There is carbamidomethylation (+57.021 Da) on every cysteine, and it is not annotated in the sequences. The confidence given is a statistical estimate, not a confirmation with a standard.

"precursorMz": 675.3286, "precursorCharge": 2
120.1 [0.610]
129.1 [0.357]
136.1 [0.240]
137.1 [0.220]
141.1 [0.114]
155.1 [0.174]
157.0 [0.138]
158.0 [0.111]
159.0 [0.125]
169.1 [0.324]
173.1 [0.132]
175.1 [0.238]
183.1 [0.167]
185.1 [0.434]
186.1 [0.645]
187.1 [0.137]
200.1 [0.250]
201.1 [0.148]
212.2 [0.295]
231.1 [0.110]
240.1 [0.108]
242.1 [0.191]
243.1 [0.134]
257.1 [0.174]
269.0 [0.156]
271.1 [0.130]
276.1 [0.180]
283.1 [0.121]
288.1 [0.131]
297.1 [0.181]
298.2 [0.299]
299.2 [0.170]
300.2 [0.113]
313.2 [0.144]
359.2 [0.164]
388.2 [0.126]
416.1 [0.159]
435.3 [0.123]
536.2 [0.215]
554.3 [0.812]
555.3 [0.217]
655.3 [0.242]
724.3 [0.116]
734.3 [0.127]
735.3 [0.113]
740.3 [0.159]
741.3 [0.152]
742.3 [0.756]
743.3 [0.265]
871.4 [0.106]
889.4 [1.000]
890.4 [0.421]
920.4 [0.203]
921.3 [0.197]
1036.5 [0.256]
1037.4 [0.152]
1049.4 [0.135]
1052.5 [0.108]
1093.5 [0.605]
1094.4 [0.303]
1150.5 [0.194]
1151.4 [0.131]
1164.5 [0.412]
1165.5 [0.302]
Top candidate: GQAGFFSTPGGASR[Label:13C(6)15N(4)]
Match confidence: 99%
PTMs: a heavy SILAC label on R14
Calculated monoisotopic mass: 1348.6399 Da
Bond coverage: 8 of 13
Protein match: Exocyst complex component 8 (EXOC8, Q8IYI6)
Location: 135-148
Taxon: Homo sapiens
Neutral mass: 1348.643 Da
Fragment ions:
120.1 → imm. F
169.1 → b2-NH3+
185.1 → y1+
186.1 → b2+
240.1 → b3-NH3+
257.1 → b3+
297.1 → b4-NH3+
536.2 → y6-H2O+
554.3 → y6+
555.3 → y6+ M+1
655.3 → y7+
724.3 → y8-H2O+
742.3 → y8+
743.3 → y8+ M+1
871.4 → y9-H2O+
889.4 → y9+
890.4 → y9+ M+1
1036.5 → y10+
1037.4 → y10+ M+1
1093.5 → y11+
1094.4 → y11+ M+1
1164.5 → y12+

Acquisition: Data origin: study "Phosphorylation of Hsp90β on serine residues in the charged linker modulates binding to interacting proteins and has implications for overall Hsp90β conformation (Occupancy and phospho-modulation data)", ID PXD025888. Taxonomy: Homo sapiens. Run on Orbitrap Fusion. MS2 resolution: low (0.5 m/z tolerance).